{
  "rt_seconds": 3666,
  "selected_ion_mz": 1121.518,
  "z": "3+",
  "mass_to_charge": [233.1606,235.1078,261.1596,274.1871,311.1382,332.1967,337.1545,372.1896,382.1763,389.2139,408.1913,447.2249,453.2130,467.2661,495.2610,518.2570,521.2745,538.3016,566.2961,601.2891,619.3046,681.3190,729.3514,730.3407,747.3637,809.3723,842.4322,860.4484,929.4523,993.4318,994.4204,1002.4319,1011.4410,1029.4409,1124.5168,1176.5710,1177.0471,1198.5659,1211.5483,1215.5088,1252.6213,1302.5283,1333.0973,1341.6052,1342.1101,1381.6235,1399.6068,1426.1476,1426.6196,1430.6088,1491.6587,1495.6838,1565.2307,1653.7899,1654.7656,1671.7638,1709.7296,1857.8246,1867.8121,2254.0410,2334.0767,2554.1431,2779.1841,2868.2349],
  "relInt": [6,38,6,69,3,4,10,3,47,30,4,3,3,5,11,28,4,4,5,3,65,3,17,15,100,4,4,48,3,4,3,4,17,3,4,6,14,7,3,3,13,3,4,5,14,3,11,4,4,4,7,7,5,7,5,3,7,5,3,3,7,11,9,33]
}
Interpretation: AYFLADGAGNELKDEDSANEKLC[+47.9847]LQTEDVR
Confidence: high
Other contenders: n/a
PTMs: trioxidation on C23 | Molecular formula: C140H220N38O56S | Monoisotopic mass: 3361.5256 Da | Explained intensity: 85% | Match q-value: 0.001 | Source protein: NmrA-like domain-containing protein (SMACR_07474, A0A8S8ZJ84) | Residues: 268-297 | Measured neutral mass: 3361.532 Da | Order taken from the database: A1-Y2, G7-A8, G9-E11, L12-D16, S17-A18, N19-E20, V29-R30
Fragment ions:
274.1871 y2
389.2139 y3
518.2570 y4
619.3046 y5
747.3637 y6
860.4484 y7
1011.4410 y8
1124.5168 y9
1252.6213 y10
1495.6838 y12
1653.7899 y14
2254.0410 y19
2554.1431 y22
1341.6052 y24^2
2868.2349 y26
235.1078 b2
382.1763 b3
495.2610 b4
566.2961 b5
681.3190 b6
809.3723 b8
1867.8121 b18
1176.5710 b22^2
372.1896 y3-17
601.2891 y5-18
729.3514 y6-18
730.3407 y6-17
842.4322 y7-18
993.4318 y8-18
994.4204 y8-17
1333.0973 y24-17^2
2779.1841 y25-18
1426.1476 y26-17^2
2334.0767 b22-18
467.2661 a4
538.3016 a5
261.1596 internal FL
311.1382 internal YF
332.1967 internal FLA
447.2249 internal FLAD
1342.1101 y24^2 isotope

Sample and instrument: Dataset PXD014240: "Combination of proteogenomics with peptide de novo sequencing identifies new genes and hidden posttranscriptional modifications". Species of origin: Sordaria macrospora. Digestion enzyme: trypsin.